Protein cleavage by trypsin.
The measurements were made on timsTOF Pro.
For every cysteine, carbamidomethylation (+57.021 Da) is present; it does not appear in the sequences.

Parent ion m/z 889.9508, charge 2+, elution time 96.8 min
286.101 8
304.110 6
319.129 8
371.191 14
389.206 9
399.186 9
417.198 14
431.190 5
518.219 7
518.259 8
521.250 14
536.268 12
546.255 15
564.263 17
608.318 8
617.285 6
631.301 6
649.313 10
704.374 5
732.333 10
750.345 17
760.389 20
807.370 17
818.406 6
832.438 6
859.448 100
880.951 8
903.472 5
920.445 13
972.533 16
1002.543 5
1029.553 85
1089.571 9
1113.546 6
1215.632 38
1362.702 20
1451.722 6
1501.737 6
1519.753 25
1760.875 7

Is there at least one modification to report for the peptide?
No, none to report.

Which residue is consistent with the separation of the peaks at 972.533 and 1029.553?
The peaks are 57.020 apart, matching glycine (G) with residue mass 57.021.

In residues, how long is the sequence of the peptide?
It has 15 residues.

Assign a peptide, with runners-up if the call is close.
TDSLFWGLPLQMGWK
Confidence: 0.99

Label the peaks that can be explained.
521.25 (y4), 649.31 (y5), 859.45 (y7), 972.53 (y8), 1029.55 (y9), 1215.63 (y10), 608.32 (y10^2), 1362.70 (y11), 304.11 (b3), 417.20 (b4), 564.26 (b5), 750.35 (b6), 807.37 (b7), 920.45 (b8), 286.10 (b3-18), 399.19 (b4-18), 546.26 (b5-18), 732.33 (b6-18), 536.27 (a5), 880.95 (precursor-18^2)

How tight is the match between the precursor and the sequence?
The computed m/z is 889.9504; the error is therefore +0.5 ppm.

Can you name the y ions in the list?
y4, y5, y7, y8, y9, y10 and y11.

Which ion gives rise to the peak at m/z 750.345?
Peak at m/z 750.345, assigned b6: the first 6 residues (TDSLFW), charge 1+.